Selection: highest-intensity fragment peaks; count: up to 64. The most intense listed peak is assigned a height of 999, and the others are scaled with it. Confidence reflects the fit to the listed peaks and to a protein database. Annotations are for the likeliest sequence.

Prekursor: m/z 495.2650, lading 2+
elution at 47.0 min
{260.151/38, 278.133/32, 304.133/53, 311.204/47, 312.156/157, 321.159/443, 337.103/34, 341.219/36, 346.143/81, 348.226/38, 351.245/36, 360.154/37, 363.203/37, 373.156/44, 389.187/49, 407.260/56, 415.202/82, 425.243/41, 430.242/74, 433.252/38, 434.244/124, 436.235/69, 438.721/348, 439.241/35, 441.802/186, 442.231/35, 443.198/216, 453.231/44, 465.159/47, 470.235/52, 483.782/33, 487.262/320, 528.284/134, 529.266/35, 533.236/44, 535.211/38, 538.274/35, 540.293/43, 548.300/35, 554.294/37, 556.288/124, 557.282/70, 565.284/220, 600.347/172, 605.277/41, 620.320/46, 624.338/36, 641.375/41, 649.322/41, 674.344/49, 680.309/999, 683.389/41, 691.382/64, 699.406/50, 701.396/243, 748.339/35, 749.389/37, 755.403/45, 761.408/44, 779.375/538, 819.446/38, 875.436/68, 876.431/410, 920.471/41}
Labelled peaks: 321.159 y2 +C(pam)K; 434.244 y3 +L; 565.284 y4 +M; 680.309 y5 +D; 779.375 y6 +V; 876.431 y7 +P; 438.721 y7^2; 425.243 b4; 556.288 b5 +M; 304.133 y2-17; 538.274 b5-18; 528.284 a5; 312.156 int(PVD); 346.143 int(VDM); 443.198 int(PVDM)
Interpretation: IPVDMLC(pam)K - 99%
PTMs: propionamide on C7; Calculated mass: 988.5086 Da; Bonds covered: 6 of 7; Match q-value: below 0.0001; Species: Homo sapiens; Observed mass: 988.515 Da

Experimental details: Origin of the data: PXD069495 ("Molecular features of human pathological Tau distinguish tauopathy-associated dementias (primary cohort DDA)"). Species sampled: Homo sapiens. Recorded for this sample: material: cerebral cortex; clinical group: Alzheimer disease; extract: sarkosyl-insoluble fraction. Proteins were proteolysed with trypsin. Measured on timsTOF Pro.